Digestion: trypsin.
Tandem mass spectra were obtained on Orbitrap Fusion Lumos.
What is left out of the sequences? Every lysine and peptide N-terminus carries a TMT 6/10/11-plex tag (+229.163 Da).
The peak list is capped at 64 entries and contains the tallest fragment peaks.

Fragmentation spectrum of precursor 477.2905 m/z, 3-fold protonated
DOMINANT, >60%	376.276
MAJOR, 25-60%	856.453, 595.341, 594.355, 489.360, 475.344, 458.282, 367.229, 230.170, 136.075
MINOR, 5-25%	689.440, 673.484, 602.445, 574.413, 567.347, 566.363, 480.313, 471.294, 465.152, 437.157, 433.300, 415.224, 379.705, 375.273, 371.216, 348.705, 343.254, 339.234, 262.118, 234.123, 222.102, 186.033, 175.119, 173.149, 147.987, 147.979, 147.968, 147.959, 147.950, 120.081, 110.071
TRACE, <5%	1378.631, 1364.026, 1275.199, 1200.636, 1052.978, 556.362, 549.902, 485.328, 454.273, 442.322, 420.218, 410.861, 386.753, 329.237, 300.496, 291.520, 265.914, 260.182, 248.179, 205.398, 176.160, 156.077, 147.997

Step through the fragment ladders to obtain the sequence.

Precursor m/z = 477.2905, charge = 3+, neutral mass = 1428.850 Da.

Starting from water plus a proton (19.018), the y series reads from the C-terminus:
y1 376.276: +357.258 = K(+229.16)
y2 475.344: +99.068 = V
y3 574.413: +99.069 = V
y4 689.440: +115.027 = D
End of the y ladder to MH+: 740.42 = a stretch of undetermined residues

From a start of one proton (1.007), the b ions read from the N-terminal end:
b1 367.229: +366.222 = H with the terminal +229.16
b2 480.313: +113.084 = L/I
b3 594.355: +114.042 = N
b5 856.453: +262.098 = a mass that would fit D + F, or M + M
Remaining mass between the last b ion and MH+ - H2O: 555.39 = a stretch of undetermined residues

Joining the ladders at b 594.355 and y 689.440: 147.07 = F

This spectrum was matched to HINFDVVK, which has a computed mass of 1428.849 Da. Caveat: nothing in these steps tells L from I.

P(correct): 0.99
Annotation: {"110.07": "imm. H", "120.08": "imm. F", "230.17": "whole tag", "234.12": "int(NF-CO)", "262.12": "int(NF)", "339.23": "a1+", "367.23": "b1+", "371.22": "b4++", "376.28": "y1+", "420.22": "b5-NH3++", "475.34": "y2+", "480.31": "b2+", "566.36": "a3+", "574.41": "y3+", "594.36": "b3+", "689.44": "y4+", "856.45": "b5+"}